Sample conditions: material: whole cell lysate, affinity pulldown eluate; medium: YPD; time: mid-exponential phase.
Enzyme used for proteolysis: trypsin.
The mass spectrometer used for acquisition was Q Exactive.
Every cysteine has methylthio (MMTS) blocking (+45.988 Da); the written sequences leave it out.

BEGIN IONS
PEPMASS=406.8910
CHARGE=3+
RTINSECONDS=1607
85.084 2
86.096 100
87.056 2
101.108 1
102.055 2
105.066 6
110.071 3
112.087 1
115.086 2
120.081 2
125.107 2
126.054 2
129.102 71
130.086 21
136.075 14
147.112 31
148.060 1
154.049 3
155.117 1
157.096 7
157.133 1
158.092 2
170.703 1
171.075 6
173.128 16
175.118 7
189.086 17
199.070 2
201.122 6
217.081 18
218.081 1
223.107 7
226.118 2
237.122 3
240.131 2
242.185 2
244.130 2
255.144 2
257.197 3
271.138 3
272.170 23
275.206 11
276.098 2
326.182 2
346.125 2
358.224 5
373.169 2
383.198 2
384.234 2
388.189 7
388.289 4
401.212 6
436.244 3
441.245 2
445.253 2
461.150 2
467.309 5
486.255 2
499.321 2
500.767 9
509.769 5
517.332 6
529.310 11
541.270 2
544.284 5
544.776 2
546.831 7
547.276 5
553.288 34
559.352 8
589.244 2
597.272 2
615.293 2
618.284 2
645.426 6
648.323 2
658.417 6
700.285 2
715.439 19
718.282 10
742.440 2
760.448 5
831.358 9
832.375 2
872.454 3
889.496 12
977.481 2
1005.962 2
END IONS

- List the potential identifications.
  {"LSEEDKEIKK": "99%"}

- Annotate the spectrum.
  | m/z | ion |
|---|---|
| 86.096 | immonium L/I |
| 129.102 | y1-H2O |
| 553.288 | y9++ |
| 147.112 | y1 |
| 130.086 | y1-NH3 |
| 217.081 | internal SE |
| 189.086 | internal SE-CO |
| 173.128 | a2 |
| 889.496 | y7 |
| 275.206 | y2 |
| 500.767 | y8-H2O++ |
| 831.358 | b7 |
| 201.122 | b2 |
| 517.332 | y4 |
| 645.426 | y5 |
| 401.212 | parent-NH3+++ |
| 509.769 | y8++ |
| 760.448 | y6 |
| 544.284 | y9-H2O++ |
| 388.289 | y3 |
| 436.244 | y7-H2O++ |
| 257.197 | y2-H2O |
| 461.150 | internal SEED |
| 499.321 | y4-H2O |
| 486.255 | internal DKEI |
| 346.125 | internal SEE |
| 244.130 | internal DK |
| 102.055 | immonium E |
| 199.070 | internal SE-H2O |
| 742.440 | y6-H2O |
| 242.185 | internal IK |
| 544.776 | y9-NH3++ |
| 445.253 | y7++ |
| 373.169 | internal EDK |
| 101.108 | immonium K |

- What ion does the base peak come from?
  The peak at m/z 86.096 is assigned to immonium L/I, which represents the immonium ion of leucine or isoleucine.

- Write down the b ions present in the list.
  b2 and b7.